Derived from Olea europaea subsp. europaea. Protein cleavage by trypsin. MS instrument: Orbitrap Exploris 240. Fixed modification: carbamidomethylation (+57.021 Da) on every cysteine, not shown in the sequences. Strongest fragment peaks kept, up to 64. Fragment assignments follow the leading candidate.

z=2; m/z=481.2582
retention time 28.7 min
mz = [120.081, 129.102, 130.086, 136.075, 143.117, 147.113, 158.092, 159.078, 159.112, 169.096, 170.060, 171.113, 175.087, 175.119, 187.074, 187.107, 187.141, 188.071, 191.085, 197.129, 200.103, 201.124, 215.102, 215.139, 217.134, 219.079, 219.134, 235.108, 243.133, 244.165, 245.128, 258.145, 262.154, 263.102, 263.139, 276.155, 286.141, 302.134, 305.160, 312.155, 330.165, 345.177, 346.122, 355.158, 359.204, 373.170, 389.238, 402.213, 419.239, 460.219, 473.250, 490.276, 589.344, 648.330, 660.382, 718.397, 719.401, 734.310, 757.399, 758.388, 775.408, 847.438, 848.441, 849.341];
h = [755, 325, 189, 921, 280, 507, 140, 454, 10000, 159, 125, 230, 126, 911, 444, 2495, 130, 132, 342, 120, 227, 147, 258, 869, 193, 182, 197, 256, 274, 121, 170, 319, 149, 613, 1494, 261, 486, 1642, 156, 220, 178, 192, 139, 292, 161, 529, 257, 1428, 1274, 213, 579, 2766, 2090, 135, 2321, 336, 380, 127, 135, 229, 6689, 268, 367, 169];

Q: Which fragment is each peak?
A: 120.08 = immonium F; 143.12 = int. AV-28; 158.09 = y(1)-17; 159.11 = a(2); 169.10 = b(2)-18; 171.11 = int. AV; 175.12 = y(1); 187.11 = b(2); 215.10 = int. VD; 217.13 = int. PF-28; 245.13 = int. PF; 286.14 = int. VDA; 302.13 = b(3); 305.16 = y(2)-17; 345.18 = a(4); 355.16 = b(4)-18; 373.17 = b(4); 402.21 = y(3)-17; 419.24 = y(3); 473.25 = y(4)-17; 490.28 = y(4); 589.34 = y(5); 660.38 = y(6); 757.40 = y(7)-18; 758.39 = y(7)-17; 775.41 = y(7)

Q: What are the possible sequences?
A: SVDAVAPFR - 99%

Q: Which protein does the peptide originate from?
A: Basic 7S globulin-like (OLEA9_A002015, A0A8S0SQN9), residues 305 to 313 (shared; other genes: 1).

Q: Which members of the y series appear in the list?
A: y1, y3, y4, y5, y6 and y7.

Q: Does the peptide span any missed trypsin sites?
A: None were missed.

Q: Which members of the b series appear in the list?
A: b2, b3 and b4.